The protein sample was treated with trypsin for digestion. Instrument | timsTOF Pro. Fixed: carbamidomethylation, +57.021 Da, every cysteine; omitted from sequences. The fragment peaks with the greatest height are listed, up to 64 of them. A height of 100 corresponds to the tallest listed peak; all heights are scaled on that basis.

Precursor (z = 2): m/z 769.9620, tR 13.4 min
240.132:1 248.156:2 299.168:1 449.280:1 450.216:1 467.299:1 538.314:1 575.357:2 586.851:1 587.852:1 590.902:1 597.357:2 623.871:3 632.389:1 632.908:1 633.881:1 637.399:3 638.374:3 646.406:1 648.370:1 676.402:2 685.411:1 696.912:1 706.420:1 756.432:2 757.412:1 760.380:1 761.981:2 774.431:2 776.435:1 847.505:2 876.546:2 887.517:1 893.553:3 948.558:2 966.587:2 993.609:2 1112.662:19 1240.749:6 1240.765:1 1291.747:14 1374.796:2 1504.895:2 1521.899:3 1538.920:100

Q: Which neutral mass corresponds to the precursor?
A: M = (m/z − 1.00728) × 2 = 1537.909 Da.

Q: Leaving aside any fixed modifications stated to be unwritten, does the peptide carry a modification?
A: No, nothing to report.

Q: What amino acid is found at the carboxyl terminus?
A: Lysine (K)

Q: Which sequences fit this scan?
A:
1. GLQKPLKQPTTVTK - 99%

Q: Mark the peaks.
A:
- y2, 248.156
- y7, 774.431
- y10, 1112.662
- y11, 1240.765
- b3, 299.168
- b6, 637.399
- b8, 893.553
- b12, 1291.747
- b13^2+, 696.912
- y7-18, 756.432
- y7-17, 757.412
- y12-17^2+, 676.402
- b11-18^2+, 587.852
- b13-18, 1374.796
- prec, 1538.920

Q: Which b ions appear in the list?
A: b3, b6, b8, b12 and b13.